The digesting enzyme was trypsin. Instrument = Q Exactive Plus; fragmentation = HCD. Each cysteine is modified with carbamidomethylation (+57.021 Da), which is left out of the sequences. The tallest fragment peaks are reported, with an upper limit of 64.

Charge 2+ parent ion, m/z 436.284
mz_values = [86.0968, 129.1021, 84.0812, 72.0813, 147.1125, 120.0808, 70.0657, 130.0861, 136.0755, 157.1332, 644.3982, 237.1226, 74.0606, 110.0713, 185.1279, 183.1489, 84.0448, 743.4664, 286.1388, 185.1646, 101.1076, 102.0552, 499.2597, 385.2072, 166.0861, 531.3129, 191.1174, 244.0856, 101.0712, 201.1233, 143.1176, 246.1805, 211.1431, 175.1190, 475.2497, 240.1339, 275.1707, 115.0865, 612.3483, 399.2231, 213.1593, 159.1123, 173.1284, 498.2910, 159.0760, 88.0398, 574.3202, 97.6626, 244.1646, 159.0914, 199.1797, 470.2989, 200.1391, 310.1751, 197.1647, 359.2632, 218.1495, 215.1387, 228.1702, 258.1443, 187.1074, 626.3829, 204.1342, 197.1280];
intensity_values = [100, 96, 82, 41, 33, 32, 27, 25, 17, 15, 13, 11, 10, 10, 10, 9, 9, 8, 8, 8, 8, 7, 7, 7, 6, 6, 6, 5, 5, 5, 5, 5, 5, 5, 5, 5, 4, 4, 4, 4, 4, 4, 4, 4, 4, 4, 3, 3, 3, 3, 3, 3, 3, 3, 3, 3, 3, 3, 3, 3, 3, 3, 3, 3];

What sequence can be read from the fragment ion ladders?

Charge 2+ and m/z 436.284 put the neutral mass of the precursor at 870.553 Da.

y series from the C-terminal end, starting value H2O + H+ (19.018):
y1 147.1125: +128.0947 = K
y2 246.1805: +99.0680 = V
y3 359.2632: +113.0827 = L/I
y5 531.3129: +172.0497 = a gap that could be D + G
y6 644.3982: +113.0853 = L/I
y7 743.4664: +99.0682 = V
Delta (MH+ - last y): 128.09 = K

For the b series, read from the N-terminus and start from a proton (1.007):
b2 228.1702: +227.1629 = a gap that could be K + V
b ion 626.3829: +398.2127 = an open gap
Difference between MH+ less water and the last b ion: 227.17 = a gap that could be K + V

Partial sequence: KVL[gap 172.0497]LVK. Read L as L or I.

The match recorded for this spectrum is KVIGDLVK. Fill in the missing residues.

172.0497 = GD (calculated 172.048)
Calculated mass 870.554 Da; observed 870.553 Da.

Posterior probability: 99%
Annotation: 72.0813 is immonium V, 84.0812 is immonium K-NH3, 86.0968 is immonium L/I, 88.0398 is immonium D, 101.1076 is a1, 129.1021 is y1-H2O, 130.0861 is y1-NH3, 147.1125 is y1, 211.1431 is b2-NH3, 228.1702 is b2, 246.1805 is y2, 286.1388 is internal-IGD, 359.2632 is y3, 385.2072 is internal-VIGD, 399.2231 is internal-IGDL, 531.3129 is y5, 626.3829 is b6, 644.3982 is y6, 743.4664 is y7